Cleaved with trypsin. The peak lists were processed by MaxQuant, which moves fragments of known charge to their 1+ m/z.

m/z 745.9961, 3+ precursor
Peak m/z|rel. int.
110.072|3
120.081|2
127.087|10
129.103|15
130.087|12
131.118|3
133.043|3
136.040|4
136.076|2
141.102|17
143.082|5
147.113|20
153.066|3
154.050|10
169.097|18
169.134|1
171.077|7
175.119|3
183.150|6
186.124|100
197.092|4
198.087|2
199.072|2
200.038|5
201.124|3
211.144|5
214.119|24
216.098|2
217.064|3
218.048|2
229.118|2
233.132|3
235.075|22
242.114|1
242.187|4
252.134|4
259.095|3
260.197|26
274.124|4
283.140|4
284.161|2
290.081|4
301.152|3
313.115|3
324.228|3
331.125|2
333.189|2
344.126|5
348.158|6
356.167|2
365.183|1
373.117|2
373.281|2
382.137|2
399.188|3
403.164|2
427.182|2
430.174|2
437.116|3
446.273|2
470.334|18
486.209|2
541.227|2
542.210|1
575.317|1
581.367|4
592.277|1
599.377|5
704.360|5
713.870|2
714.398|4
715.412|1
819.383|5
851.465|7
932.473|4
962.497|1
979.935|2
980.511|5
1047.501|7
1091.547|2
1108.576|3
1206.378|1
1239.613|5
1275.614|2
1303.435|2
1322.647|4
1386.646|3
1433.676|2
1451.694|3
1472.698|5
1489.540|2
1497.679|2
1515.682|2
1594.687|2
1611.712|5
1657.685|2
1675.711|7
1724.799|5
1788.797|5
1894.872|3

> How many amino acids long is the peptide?
The peptide is 18 residues long.

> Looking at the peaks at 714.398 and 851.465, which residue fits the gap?
The difference is 137.067, which corresponds to histidine (H), residue mass 137.059.

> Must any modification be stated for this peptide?
Yes. What should be reported: oxidation on M4, carbamidomethylation on C6 and oxidation on M8.

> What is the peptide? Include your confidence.
NVSM[Oxidation]LC[Carbamidomethyl]EM[Oxidation]MQEHDEPILK
Est. probability: 85%
Other contenders: NVSM[Oxidation]LC[Carbamidomethyl]EMM[Oxidation]QEHDEPILK [10%]

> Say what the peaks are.
186.124 (a2) | 260.197 (y2) | 214.119 (b2) | 235.075 (int(SM[Oxidation])) | 147.113 (y1) | 470.334 (y4) | 129.103 (y1-H2O) | 130.087 (y1-NH3) | 851.465 (y7) | 1675.711 (y13) | 183.150 (int(PI-CO)) | 348.158 (int(SM[Oxidation]L)) | 1788.797 (y14) | 1611.712 (y13-CH4SO) | 599.377 (y5) | 211.144 (int(PI)) | 1724.799 (y14-CH4SO) | 980.511 (y8) | 1239.613 (y10) | 274.124 (int(LC[Carbamidomethyl])) | 283.140 (b3-H2O) | 197.092 (b2-NH3) | 581.367 (y5-H2O) | 242.187 (y2-H2O) | 1322.647 (y11-CH4SO) | 290.081 (int(C[Carbamidomethyl]E)) | 714.398 (y6) | 133.043 (C(cam) immonium) | 1451.694 (y12-CH4SO) | 301.152 (b3) | 110.072 (H immonium) | 437.116 (int(C[Carbamidomethyl]EM[Oxidation])) | 1386.646 (y11) | 324.228 (int(PIL)) | 217.064 (int(SM[Oxidation]-H2O)) | 1108.576 (y9) | 430.174 (b4-H2O) | 1515.682 (y12) | 382.137 (int(EHD)) | 1091.547 (y9-NH3) | 1497.679 (y12-H2O) | 403.164 (int(LC[Carbamidomethyl]E)) | 373.281 (y3) | 962.497 (y8-H2O)